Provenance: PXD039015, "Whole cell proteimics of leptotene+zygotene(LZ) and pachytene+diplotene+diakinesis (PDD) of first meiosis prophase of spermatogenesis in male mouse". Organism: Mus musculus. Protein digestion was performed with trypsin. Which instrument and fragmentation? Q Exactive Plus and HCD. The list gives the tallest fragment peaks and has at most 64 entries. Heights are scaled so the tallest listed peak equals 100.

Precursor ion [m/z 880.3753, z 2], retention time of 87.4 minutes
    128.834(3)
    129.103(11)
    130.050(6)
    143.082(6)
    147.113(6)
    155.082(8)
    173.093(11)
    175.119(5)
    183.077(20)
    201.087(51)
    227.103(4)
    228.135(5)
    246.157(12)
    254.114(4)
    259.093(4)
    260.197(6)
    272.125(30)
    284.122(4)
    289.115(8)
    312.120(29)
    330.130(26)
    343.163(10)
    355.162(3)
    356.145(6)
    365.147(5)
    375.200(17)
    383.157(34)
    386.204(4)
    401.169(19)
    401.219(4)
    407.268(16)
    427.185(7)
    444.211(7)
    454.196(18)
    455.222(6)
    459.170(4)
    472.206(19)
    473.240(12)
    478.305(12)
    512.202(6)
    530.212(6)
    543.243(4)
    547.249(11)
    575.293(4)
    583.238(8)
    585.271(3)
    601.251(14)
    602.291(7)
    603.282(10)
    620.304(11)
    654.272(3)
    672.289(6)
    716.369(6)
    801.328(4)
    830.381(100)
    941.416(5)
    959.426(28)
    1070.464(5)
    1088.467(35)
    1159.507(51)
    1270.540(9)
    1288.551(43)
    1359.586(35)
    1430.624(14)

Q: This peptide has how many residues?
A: The peptide is 16 residues long.

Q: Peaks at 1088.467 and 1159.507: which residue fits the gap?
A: The gap equals 71.040 and corresponds to alanine (A), which has a residue mass of 71.037.

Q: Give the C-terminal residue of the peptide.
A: Arginine [R].

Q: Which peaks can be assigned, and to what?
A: 175.119 y(1) +R | 246.157 y(2) +A | 375.200 y(3) +E | 547.249 y(5) +GD | 830.381 y(7) +PW | 959.426 y(8) +E | 1088.467 y(9) +E | 1159.507 y(10) +A | 1288.551 y(11) +E | 1359.586 y(12) +A | 1430.624 y(13) +A | 201.087 b(2) +EA | 330.130 b(3) +E | 401.169 b(4) +A | 472.206 b(5) +A | 601.251 b(6) +E | 672.289 b(7) +A | 801.328 b(8) +E | 941.416 y(8)-H2O | 1070.464 y(9)-H2O | 183.077 b(2)-H2O | 312.120 b(3)-H2O | 383.157 b(4)-H2O | 454.196 b(5)-H2O | 583.238 b(6)-H2O | 654.272 b(7)-H2O | 173.093 a(2) | 444.211 a(5) | 143.082 AA internal | 227.103 EP internal | 254.114 AEA-H2O internal | 259.093 EE internal | 272.125 AEA internal | 343.163 AEAA internal | 356.145 EEP internal | 427.185 AEEP internal

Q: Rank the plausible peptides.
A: EAEAAEAEEPWGDEAR
Est. probability: 99%

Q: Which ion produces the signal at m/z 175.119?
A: You are looking at y(1) at m/z 175.119, which corresponds to the last residue (R), charge 1+.